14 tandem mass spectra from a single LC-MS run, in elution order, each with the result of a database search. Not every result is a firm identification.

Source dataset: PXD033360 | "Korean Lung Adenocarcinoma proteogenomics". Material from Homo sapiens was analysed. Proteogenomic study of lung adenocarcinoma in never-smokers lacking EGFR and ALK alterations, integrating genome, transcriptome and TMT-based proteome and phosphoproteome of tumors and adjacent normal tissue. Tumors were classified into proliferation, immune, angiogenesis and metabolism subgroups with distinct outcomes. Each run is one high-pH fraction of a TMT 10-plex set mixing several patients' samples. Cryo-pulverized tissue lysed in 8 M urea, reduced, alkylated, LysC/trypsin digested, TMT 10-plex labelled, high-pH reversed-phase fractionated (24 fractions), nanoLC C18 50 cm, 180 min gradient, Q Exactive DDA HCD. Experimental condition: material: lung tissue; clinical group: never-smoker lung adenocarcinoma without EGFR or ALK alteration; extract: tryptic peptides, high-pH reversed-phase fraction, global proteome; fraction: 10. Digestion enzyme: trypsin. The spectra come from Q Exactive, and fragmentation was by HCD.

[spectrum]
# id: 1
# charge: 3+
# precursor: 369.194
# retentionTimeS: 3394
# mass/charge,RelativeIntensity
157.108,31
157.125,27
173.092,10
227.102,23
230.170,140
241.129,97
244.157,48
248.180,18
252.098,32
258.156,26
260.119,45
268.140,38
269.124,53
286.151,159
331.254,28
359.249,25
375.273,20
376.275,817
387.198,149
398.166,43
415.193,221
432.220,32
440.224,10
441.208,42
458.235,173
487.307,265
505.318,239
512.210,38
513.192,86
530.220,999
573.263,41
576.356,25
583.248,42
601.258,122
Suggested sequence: REEDAEK[TMT6plex], 0.99
PTMs: a TMT 6/10/11-plex tag on K7
Monoisotopic mass: 1104.5614 Da
Share of listed intensity explained: 86%
Cleavages seen: 5 of 6
Precursor neutral mass: 1104.560 Da
Interpreted peaks: 230.17 = intact tag | 244.16 = y2-H2O++ | 258.16 = a2 | 268.14 = b2-H2O | 269.12 = b2-NH3 | 286.15 = b2 | 359.25 = y1-NH3 | 376.28 = y1 | 387.20 = a3 | 398.17 = b3-NH3 | 415.19 = b3 | 487.31 = y2-H2O | 505.32 = y2 | 512.21 = b4-H2O | 513.19 = b4-NH3 | 530.22 = b4 | 573.26 = a5 | 576.36 = y3 | 583.25 = b5-H2O | 601.26 = b5

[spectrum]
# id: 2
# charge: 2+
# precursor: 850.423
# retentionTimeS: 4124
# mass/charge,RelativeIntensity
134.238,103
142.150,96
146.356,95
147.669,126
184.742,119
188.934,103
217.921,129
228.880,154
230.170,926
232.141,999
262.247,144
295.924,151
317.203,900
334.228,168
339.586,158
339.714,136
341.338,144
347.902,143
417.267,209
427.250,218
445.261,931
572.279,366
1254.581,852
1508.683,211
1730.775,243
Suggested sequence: [TMT6plex]-SQPQSANGQPQDGR at M+1, 0.85
PTMs: a TMT 6/10/11-plex tag on the N-terminus
Monoisotopic mass: 1697.8284 Da
Share of listed intensity explained: 69%
Cleavages seen: 4 of 13
Precursor neutral mass: 1698.831 Da (M+1 peak)
Interpreted peaks: 230.17 = intact tag | 232.14 = y2 | 317.20 = b1 | 417.27 = a2 | 427.25 = b2-H2O | 445.26 = b2 | 572.28 = y5 | 1254.58 = y12

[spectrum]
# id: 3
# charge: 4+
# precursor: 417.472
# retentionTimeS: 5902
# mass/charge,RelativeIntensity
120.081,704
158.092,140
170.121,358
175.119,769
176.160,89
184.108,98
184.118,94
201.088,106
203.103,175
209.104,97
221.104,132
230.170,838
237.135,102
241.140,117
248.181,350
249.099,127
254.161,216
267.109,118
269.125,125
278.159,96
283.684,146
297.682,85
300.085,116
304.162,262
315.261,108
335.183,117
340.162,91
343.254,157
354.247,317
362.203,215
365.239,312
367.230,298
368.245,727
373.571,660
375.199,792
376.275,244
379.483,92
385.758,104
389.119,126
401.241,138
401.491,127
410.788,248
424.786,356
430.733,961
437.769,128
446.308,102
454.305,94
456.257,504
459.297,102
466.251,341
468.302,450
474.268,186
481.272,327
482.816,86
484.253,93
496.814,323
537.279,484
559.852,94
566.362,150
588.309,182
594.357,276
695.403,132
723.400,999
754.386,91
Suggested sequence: [TMT6plex]-HNLEHAFNVAER at M+1, 0.99
PTMs: a TMT 6/10/11-plex tag on the N-terminus
Monoisotopic mass: 1664.8586 Da
Share of listed intensity explained: 53%
Cleavages seen: 11 of 11
Precursor neutral mass: 1665.859 Da (M+1 peak)
Interpreted peaks: 120.08 = Imm-F | 158.09 = y1-NH3 | 175.12 = y1 | 184.12 = b1++ | 201.09 = int AE | 209.10 = int HA | 230.17 = intact tag | 241.14 = b2++ | 249.10 = int EH-H2O | 267.11 = int EH | 297.68 = b3++ | 304.16 = y2 | 362.20 = b4++ | 367.23 = b1 | 375.20 = y3 | 430.73 = b5++ | 456.26 = y4-H2O | 466.25 = b6++ | 474.27 = y4 | 481.27 = b2 | 566.36 = a3 | 588.31 = y5 | 594.36 = b3 | 695.40 = a4 | 723.40 = b4

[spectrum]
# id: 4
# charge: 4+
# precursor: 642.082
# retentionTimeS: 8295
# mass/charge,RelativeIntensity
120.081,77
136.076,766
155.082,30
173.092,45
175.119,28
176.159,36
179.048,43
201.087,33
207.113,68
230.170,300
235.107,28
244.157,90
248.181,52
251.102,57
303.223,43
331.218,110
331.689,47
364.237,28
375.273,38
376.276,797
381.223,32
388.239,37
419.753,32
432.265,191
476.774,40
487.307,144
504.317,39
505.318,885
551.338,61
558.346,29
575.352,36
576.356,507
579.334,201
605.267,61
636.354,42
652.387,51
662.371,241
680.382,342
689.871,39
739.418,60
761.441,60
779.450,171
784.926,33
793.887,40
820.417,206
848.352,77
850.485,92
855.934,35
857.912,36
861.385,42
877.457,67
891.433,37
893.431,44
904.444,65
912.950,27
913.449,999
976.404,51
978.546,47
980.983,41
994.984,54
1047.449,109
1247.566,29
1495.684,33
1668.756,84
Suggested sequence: [TMT6plex]-TTFTVAQNERFDADYAEK[TMT6plex] at M+1, 0.99
PTMs: a TMT 6/10/11-plex tag on the N-terminus and a TMT 6/10/11-plex tag on K18
Monoisotopic mass: 2563.2960 Da
Share of listed intensity explained: 84%
Cleavages seen: 13 of 17
Precursor neutral mass: 2564.299 Da (M+1 peak)
Interpreted peaks: 120.08 = Imm-F | 136.08 = Imm-Y | 173.09 = int AE-CO | 201.09 = int AE | 207.11 = int YA-CO | 230.17 = intact tag | 235.11 = int YA | 244.16 = y2-H2O++ | 303.22 = a1 | 331.22 = b1 | 376.28 = y1 | 432.27 = b2 | 487.31 = y2-H2O | 505.32 = y2 | 551.34 = a3 | 558.35 = y3-H2O | 576.36 = y3 | 579.33 = b3 | 652.39 = a4 | 662.37 = b4-H2O | 680.38 = b4 | 739.42 = y4 | 761.44 = b5-H2O | 779.45 = b5 | 793.89 = y11++ | 820.42 = b12++ | 850.49 = b6 | 855.93 = b13++ | 857.91 = y12++ | 893.43 = y13++ | 904.44 = b14-H2O++ | 913.45 = b14++ | 978.55 = b7 | 994.98 = b15++

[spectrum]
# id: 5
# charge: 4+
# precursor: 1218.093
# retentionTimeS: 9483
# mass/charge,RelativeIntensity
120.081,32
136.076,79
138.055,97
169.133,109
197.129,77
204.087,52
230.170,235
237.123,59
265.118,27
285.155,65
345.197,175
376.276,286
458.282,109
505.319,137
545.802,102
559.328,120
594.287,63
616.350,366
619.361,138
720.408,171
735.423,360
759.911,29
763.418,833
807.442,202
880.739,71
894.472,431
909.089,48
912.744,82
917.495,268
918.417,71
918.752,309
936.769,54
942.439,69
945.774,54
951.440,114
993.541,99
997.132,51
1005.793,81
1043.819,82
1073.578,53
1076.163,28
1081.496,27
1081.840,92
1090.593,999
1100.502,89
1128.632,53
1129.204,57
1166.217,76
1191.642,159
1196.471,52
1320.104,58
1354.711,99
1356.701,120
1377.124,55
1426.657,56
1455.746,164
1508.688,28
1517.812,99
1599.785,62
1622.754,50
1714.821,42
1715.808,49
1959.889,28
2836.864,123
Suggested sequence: [TMT6plex]-DLTGFPGPLNDQDN[Deamidated]EDC[Carbamidomethyl]INRHNVYINGITYTPVSSTNEK[TMT6plex] at M+2, 0.65 / [TMT6plex]-DLTGFPGPLNDQDNEDC[Carbamidomethyl]IN[Deamidated]RHNVYINGITYTPVSSTNEK[TMT6plex] at M+2, 0.20
Precursor neutral mass: 4868.343 Da (M+2 peak)
Interpreted peaks under the best match: 120.08 = Imm-F | 136.08 = Imm-Y | 169.13 = int PV-CO | 197.13 = int PV | 230.17 = intact tag | 237.12 = int TY-CO | 265.12 = int TY | 285.16 = int ING | 345.20 = b1 | 376.28 = y1 | 458.28 = b2 | 505.32 = y2 | 545.80 = y8++ | 559.33 = b3 | 594.29 = int PGPLND | 616.35 = b4 | 619.36 = y3 | 720.41 = y4 | 735.42 = a5 | 763.42 = b5 | 807.44 = y5 | 894.47 = y6 | 917.50 = b7 | 918.42 = b22+++ | 918.75 = b22+++ M+1 | 951.44 = b23+++ | 993.54 = y7 | 1005.79 = b24+++ | 1081.50 = b26+++ | 1081.84 = b26+++ M+1 | 1090.59 = y8 | 1100.50 = b27+++ | 1191.64 = y9 | 1320.10 = b21++ | 1354.71 = y10 | 1356.70 = b11 | 1377.12 = b22++ | 1426.66 = b23++ | 1455.75 = y11 | 1599.79 = b13 | 1714.82 = b14

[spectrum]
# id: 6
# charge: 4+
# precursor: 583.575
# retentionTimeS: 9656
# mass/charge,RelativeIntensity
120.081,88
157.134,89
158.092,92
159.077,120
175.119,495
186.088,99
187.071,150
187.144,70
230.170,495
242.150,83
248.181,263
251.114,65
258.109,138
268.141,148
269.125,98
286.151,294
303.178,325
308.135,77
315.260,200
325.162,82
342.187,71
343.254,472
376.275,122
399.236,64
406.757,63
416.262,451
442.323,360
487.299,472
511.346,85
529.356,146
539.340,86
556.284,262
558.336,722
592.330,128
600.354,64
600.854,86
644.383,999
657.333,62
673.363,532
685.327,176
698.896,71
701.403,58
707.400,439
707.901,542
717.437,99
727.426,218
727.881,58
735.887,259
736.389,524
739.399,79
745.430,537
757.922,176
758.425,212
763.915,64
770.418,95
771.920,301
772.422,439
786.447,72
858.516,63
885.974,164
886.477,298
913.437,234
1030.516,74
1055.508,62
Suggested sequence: [TMT6plex]-LVSDTIGQRVDEIDAAIQR at M+3, 0.99
PTMs: a TMT 6/10/11-plex tag on the N-terminus
Monoisotopic mass: 2327.2648 Da
Share of listed intensity explained: 79%
Cleavages seen: 16 of 18
Precursor neutral mass: 2330.271 Da (M+3 peak)
Interpreted peaks: 158.09 = y1-NH3 | 159.08 = int DA-CO | 175.12 = y1 | 186.09 = int GQ | 187.07 = int DA | 230.17 = intact tag | 242.15 = int IQ | 258.11 = int DAA | 286.15 = y2-NH3 | 303.18 = y2 | 315.26 = a1 | 342.19 = int GQR | 343.25 = b1 | 399.24 = y3-NH3 | 416.26 = y3 | 442.32 = b2 | 487.30 = y4 | 511.35 = b3-H2O | 529.36 = b3 | 558.34 = y5 | 600.35 = b9++ | 600.85 = b9++ M+1 | 644.38 = b4 | 673.36 = y6 | 707.40 = b11++ | 707.90 = b11++ M+1 | 717.44 = a5 | 727.43 = b5-H2O | 735.89 = y13++ | 736.39 = y13++ M+1 | 745.43 = b5 | 771.92 = b12++ | 772.42 = b12++ M+1 | 786.45 = y7 | 858.52 = b6 | 885.97 = b14++ | 886.48 = b14++ M+1 | 1030.52 = y9

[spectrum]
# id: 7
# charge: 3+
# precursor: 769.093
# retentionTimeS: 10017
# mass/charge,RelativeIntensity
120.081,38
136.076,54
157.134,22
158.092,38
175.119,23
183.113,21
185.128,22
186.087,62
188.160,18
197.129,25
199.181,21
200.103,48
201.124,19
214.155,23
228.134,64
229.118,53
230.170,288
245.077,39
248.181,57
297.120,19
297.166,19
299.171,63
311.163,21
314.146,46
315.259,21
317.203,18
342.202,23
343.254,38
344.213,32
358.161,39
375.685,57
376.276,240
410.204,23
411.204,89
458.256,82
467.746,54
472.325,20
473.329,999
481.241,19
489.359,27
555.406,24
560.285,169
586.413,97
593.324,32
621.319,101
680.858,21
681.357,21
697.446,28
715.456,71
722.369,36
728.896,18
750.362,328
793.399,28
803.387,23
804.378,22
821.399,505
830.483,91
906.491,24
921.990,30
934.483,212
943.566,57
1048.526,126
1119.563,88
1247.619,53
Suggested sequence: [TMT6plex]-NNYEALNAQLLDELPK[TMT6plex] at M+2, 0.99
PTMs: a TMT 6/10/11-plex tag on the N-terminus and a TMT 6/10/11-plex tag on K16
Monoisotopic mass: 2302.2575 Da
Share of listed intensity explained: 82%
Cleavages seen: 15 of 15
Precursor neutral mass: 2304.257 Da (M+2 peak)
Interpreted peaks: 136.08 = Imm-Y | 157.13 = int AL-CO | 158.09 = int NA-CO | 185.13 = int AL | 186.09 = int NA | 200.10 = int AQ | 201.12 = int LD-CO | 228.13 = int LN | 229.12 = int LD | 230.17 = intact tag | 245.08 = int DE | 299.17 = int ALN | 314.15 = int NAQ | 342.20 = int LLD | 344.21 = b1 | 358.16 = int LDE | 376.28 = y1 | 458.26 = b2 | 473.33 = y2 | 586.41 = y3 | 593.32 = a3 | 621.32 = b3 | 697.45 = y4-H2O | 715.46 = y4 | 722.37 = a4 | 750.36 = b4 | 793.40 = a5 | 803.39 = b5-H2O | 804.38 = b5-NH3 | 821.40 = b5 | 830.48 = y5 | 906.49 = a6 | 934.48 = b6 | 943.57 = y6 | 1048.53 = b7 | 1119.56 = b8 | 1247.62 = b9

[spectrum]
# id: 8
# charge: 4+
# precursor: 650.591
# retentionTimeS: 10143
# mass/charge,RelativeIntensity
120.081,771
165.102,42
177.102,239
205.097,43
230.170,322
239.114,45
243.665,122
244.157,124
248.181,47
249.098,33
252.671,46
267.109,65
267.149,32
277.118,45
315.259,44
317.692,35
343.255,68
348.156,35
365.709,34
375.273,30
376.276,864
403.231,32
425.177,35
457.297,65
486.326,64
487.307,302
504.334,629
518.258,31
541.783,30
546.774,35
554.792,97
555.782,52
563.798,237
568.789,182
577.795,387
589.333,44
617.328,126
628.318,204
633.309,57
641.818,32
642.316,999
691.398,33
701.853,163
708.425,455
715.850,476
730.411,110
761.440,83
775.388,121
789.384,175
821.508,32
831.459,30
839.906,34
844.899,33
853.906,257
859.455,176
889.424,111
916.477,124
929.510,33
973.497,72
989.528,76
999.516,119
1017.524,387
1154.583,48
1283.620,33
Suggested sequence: [TMT6plex]-INC[Carbamidomethyl]LEGTHEFFEAIGFQK[TMT6plex] at M+1, 0.99
PTMs: a TMT 6/10/11-plex tag on the N-terminus, carbamidomethylation on C3 and a TMT 6/10/11-plex tag on K18
Monoisotopic mass: 2597.3354 Da
Share of listed intensity explained: 84%
Cleavages seen: 16 of 17
Precursor neutral mass: 2598.335 Da (M+1 peak)
Interpreted peaks: 120.08 = Imm-F | 177.10 = int GF-CO | 205.10 = int GF | 230.17 = intact tag | 239.11 = int TH | 244.16 = y2-NH3++ | 249.10 = int HE-H2O | 252.67 = y2++ | 267.11 = int HE | 277.12 = int EF | 315.26 = a1 | 317.69 = y3-NH3++ | 343.26 = b1 | 348.16 = int FEA | 376.28 = y1 | 425.18 = int EGTH | 457.30 = b2 | 486.33 = y2-H2O | 487.31 = y2-NH3 | 504.33 = y2 | 568.79 = b8-H2O++ | 577.80 = b8++ | 589.33 = a3 | 617.33 = b3 | 633.31 = b9-H2O++ | 642.32 = b9++ | 691.40 = y4-NH3 | 708.43 = y4 | 715.85 = b10++ | 730.41 = b4 | 789.38 = b11++ | 821.51 = y5 | 831.46 = a5 | 844.90 = b12-H2O++ | 853.91 = b12++ | 859.46 = b5 | 889.42 = b13++ | 916.48 = b6 | 989.53 = a7 | 999.52 = b7-H2O | 1017.52 = b7 | 1154.58 = b8 | 1283.62 = b9

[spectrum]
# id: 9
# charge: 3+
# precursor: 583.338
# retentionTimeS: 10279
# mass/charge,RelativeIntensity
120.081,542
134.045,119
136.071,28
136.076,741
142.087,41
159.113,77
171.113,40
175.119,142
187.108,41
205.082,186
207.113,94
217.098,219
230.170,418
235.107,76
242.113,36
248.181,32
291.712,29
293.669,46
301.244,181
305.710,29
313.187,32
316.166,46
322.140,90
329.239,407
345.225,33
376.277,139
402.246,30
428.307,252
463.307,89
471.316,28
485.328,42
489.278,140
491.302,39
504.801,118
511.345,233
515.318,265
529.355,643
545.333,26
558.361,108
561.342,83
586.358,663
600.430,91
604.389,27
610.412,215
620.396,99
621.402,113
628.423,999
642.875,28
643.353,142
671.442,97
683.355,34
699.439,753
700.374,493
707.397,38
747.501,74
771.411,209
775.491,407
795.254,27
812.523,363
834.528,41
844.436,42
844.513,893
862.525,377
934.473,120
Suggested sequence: [TMT6plex]-VWALLYAGGPSGVAR at M+2, 0.99
PTMs: a TMT 6/10/11-plex tag on the N-terminus
Monoisotopic mass: 1744.9827 Da
Share of listed intensity explained: 44%
Cleavages seen: 13 of 14
Precursor neutral mass: 1746.992 Da (M+2 peak)
Interpreted peaks: 136.08 = Imm-Y | 175.12 = y1 | 230.17 = intact tag | 242.11 = int GPS | 293.67 = y6++ | 301.24 = a1 | 329.24 = b1 | 345.23 = y3 | 402.25 = y4 | 489.28 = y5 | 515.32 = b2 | 558.36 = a3 | 586.36 = b3 | 643.35 = y7 | 671.44 = a4 | 699.44 = b4 | 700.37 = y8 | 771.41 = y9 | 812.52 = b5 | 934.47 = y10

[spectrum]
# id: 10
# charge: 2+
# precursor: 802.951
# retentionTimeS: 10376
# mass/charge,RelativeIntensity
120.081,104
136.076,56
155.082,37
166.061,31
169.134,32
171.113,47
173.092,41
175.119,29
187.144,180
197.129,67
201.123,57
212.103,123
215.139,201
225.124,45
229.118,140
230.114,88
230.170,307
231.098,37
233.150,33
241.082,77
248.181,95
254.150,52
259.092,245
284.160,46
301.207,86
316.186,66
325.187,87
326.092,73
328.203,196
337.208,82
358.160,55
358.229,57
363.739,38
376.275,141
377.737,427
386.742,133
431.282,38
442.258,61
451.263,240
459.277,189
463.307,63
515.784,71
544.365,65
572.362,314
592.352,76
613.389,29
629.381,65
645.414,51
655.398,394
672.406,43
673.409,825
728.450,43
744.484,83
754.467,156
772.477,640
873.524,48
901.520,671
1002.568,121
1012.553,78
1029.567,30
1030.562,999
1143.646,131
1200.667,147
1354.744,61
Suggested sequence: [TMT6plex]-AGTLTVEELGATLT, 0.99
PTMs: a TMT 6/10/11-plex tag on the N-terminus
Monoisotopic mass: 1603.8872 Da
Share of listed intensity explained: 72%
Cleavages seen: 11 of 13
Precursor neutral mass: 1603.887 Da
Interpreted peaks: 155.08 = int AT-H2O | 171.11 = int LG | 173.09 = int AT | 201.12 = int TV | 212.10 = int GAT-H2O | 215.14 = y2-H2O | 229.12 = int VE | 230.11 = int GAT | 230.17 = intact tag | 231.10 = int EE-CO | 233.15 = y2 | 241.08 = int EE-H2O | 259.09 = int EE | 301.21 = b1 | 316.19 = y3-H2O | 358.16 = int VEE | 358.23 = b2 | 431.28 = a3 | 459.28 = b3 | 544.37 = a4 | 572.36 = b4 | 645.41 = a5 | 655.40 = b5-H2O | 673.41 = b5 | 744.48 = a6 | 754.47 = b6-H2O | 772.48 = b6 | 873.52 = a7 | 901.52 = b7 | 1002.57 = a8 | 1012.55 = b8-H2O | 1030.56 = b8 | 1143.65 = b9 | 1200.67 = b10 | 1354.74 = b12-H2O

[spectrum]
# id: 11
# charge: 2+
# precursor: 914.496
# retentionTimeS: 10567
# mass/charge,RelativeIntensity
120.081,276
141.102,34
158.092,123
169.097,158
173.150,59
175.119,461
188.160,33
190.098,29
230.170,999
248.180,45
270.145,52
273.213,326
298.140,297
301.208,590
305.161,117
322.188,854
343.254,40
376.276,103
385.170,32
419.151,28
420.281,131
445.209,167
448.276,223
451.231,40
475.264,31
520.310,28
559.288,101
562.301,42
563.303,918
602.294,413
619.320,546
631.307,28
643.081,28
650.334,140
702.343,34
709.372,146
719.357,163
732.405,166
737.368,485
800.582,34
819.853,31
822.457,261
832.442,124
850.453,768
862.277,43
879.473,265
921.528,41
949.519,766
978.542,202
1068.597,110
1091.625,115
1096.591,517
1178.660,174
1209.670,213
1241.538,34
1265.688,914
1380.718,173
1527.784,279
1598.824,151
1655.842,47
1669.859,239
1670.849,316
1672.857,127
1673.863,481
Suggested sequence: [TMT6plex]-AFDSSLVFIPAEFR, 0.99
PTMs: a TMT 6/10/11-plex tag on the N-terminus
Monoisotopic mass: 1826.9770 Da
Share of listed intensity explained: 85%
Cleavages seen: 12 of 13
Precursor neutral mass: 1826.977 Da
Interpreted peaks: 120.08 = Imm-F | 141.10 = int PA-CO | 158.09 = y1-NH3 | 169.10 = int PA | 175.12 = y1 | 230.17 = intact tag | 273.21 = a1 | 298.14 = int PAE | 301.21 = b1 | 305.16 = y2-NH3 | 322.19 = y2 | 420.28 = a2 | 445.21 = int PAEF | 448.28 = b2 | 451.23 = y3 | 563.30 = b3 | 602.29 = y5-NH3 | 619.32 = y5 | 650.33 = b4 | 709.37 = a5 | 719.36 = b5-H2O | 732.41 = y6 | 737.37 = b5 | 822.46 = a6 | 832.44 = b6-H2O | 850.45 = b6 | 879.47 = y7 | 921.53 = a7 | 949.52 = b7 | 978.54 = y8 | 1068.60 = a8 | 1091.63 = y9 | 1096.59 = b8 | 1178.66 = y10 | 1209.67 = b9 | 1265.69 = y11 | 1380.72 = y12 | 1527.78 = y13

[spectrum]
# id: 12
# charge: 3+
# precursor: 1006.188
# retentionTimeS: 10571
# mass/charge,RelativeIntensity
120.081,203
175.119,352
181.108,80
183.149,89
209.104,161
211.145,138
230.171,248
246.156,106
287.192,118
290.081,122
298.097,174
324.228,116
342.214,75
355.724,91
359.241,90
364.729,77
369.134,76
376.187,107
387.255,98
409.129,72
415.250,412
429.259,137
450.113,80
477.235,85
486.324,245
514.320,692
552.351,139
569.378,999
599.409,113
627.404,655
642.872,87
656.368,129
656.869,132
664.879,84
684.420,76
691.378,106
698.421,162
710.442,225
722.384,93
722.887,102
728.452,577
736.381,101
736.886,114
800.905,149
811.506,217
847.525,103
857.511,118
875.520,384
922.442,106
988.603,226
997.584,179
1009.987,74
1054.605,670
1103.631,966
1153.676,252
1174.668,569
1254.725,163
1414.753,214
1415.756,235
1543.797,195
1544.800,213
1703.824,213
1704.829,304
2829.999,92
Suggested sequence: [TMT6plex]-GQVITFLDAHC[Carbamidomethyl]EC[Carbamidomethyl]TVGWLEPLLAR at M+2, 0.99
PTMs: a TMT 6/10/11-plex tag on the N-terminus, carbamidomethylation on C11 and carbamidomethylation on C13
Monoisotopic mass: 3013.5357 Da
Share of listed intensity explained: 92%
Cleavages seen: 22 of 23
Precursor neutral mass: 3015.542 Da (M+2 peak)
Interpreted peaks: 120.08 = Imm-F | 175.12 = y1 | 181.11 = int AH-CO | 183.15 = int PL-CO | 209.10 = int AH | 211.15 = int PL | 230.17 = intact tag | 246.16 = y2 | 287.19 = b1 | 290.08 = int C[Carbamidomethyl]E | 298.10 = int HC[Carbamidomethyl] | 324.23 = int PLL | 342.21 = y3-NH3 | 359.24 = y3 | 369.13 = int AHC[Carbamidomethyl] | 376.19 = int FLD | 387.26 = a2 | 415.25 = b2 | 450.11 = int C[Carbamidomethyl]EC[Carbamidomethyl] | 477.24 = int TFLD | 486.32 = a3 | 514.32 = b3 | 552.35 = y5-NH3 | 569.38 = y5 | 599.41 = a4 | 627.40 = b4 | 656.37 = b10++ | 656.87 = b10++ M+1 | 698.42 = y6 | 710.44 = b5-H2O | 728.45 = b5 | 736.38 = b11++ | 736.89 = b11++ M+1 | 800.91 = b12++ | 811.51 = y7 | 847.53 = a6 | 857.51 = b6-H2O | 875.52 = b6 | 922.44 = b14-H2O++ | 988.60 = b7 | 997.58 = y8 | 1054.61 = y9 | 1103.63 = b8 | 1153.68 = y10 | 1174.67 = b9 | 1254.73 = y11 | 1414.75 = y12 | 1415.76 = y12 M+1 | 1543.80 = y13 | 1544.80 = y13 M+1 | 1703.82 = y14 | 1704.83 = y14 M+1

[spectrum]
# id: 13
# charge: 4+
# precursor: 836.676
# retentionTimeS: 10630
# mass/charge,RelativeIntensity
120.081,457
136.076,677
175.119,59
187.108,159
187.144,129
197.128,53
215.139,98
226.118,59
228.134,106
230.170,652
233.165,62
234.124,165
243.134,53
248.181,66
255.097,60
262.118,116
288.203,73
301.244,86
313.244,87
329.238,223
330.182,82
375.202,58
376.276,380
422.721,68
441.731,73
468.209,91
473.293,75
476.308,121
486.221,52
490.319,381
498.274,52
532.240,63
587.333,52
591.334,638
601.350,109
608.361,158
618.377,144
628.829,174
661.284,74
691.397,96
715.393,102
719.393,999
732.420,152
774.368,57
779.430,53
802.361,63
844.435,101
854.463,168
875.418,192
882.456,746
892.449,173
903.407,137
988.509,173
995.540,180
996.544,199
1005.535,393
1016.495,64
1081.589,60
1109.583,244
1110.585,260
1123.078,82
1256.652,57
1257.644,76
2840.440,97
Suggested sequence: [TMT6plex]-VFDQYLNFITLEDDM[Oxidation]FVLC[Carbamidomethyl]NQNK[TMT6plex] at M+3, 0.99
PTMs: a TMT 6/10/11-plex tag on the N-terminus, oxidation on M15, carbamidomethylation on C19 and a TMT 6/10/11-plex tag on K23
Monoisotopic mass: 3339.6561 Da
Share of listed intensity explained: 80%
Cleavages seen: 14 of 22
Precursor neutral mass: 3342.675 Da (M+3 peak)
Interpreted peaks: 120.08 = Imm-F | 136.08 = Imm-Y | 187.14 = int IT-CO | 197.13 = int IT-H2O | 215.14 = int IT | 228.13 = int LN | 230.17 = intact tag | 234.12 = int NF-CO | 243.13 = int LE | 262.12 = int NF | 301.24 = a1 | 329.24 = b1 | 375.20 = int LNF | 376.28 = y1 | 473.29 = y2-NH3 | 476.31 = b2 | 490.32 = y2 | 591.33 = b3 | 601.35 = y3-NH3 | 618.38 = y3 | 691.40 = a4 | 715.39 = y4-NH3 | 719.39 = b4 | 732.42 = y4 | 854.46 = a5 | 875.42 = y5-NH3 | 882.46 = b5 | 892.45 = y5 | 988.51 = y6-NH3 | 995.54 = b6 | 996.54 = b6 M+1 | 1005.54 = y6 | 1081.59 = a7 | 1109.58 = b7 | 1110.59 = b7 M+1 | 1256.65 = b8

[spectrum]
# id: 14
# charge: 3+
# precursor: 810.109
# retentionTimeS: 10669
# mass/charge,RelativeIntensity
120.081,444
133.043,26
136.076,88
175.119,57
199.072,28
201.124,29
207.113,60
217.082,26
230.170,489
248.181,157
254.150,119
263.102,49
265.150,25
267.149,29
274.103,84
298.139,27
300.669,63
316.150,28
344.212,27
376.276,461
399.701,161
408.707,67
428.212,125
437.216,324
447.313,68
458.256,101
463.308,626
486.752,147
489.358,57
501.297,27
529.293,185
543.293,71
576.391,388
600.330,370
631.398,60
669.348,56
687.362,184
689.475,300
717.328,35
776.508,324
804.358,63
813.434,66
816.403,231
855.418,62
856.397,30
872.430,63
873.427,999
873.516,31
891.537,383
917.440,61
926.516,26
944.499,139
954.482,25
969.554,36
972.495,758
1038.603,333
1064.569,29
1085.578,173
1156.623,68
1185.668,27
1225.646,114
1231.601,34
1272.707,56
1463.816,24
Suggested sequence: [TMT6plex]-NNAASEGVLASFFN[Deamidated]SLLSK[TMT6plex], 0.99
PTMs: a TMT 6/10/11-plex tag on the N-terminus, deamidation on N14 and a TMT 6/10/11-plex tag on K19
Monoisotopic mass: 2427.3051 Da
Share of listed intensity explained: 78%
Cleavages seen: 18 of 18
Precursor neutral mass: 2427.305 Da
Interpreted peaks: 120.08 = Imm-F | 199.07 = int SE-H2O | 201.12 = int SL | 217.08 = int SE | 230.17 = intact tag | 263.10 = int FN[Deamidated] | 274.10 = int SEG | 298.14 = int N[Deamidated]SL-H2O | 316.15 = int N[Deamidated]SL | 344.21 = b1 | 376.28 = y1 | 458.26 = b2 | 463.31 = y2 | 501.30 = a3 | 529.29 = b3 | 576.39 = y3 | 600.33 = b4 | 669.35 = b5-H2O | 687.36 = b5 | 689.48 = y4 | 776.51 = y5 | 816.40 = b6 | 855.42 = b7-H2O | 856.40 = b7-NH3 | 873.43 = b7 | 873.52 = y6-H2O | 891.54 = y6 | 944.50 = a8 | 954.48 = b8-H2O | 972.50 = b8 | 1038.60 = y7 | 1085.58 = b9 | 1156.62 = b10 | 1185.67 = y8 | 1225.65 = b11-H2O | 1272.71 = y9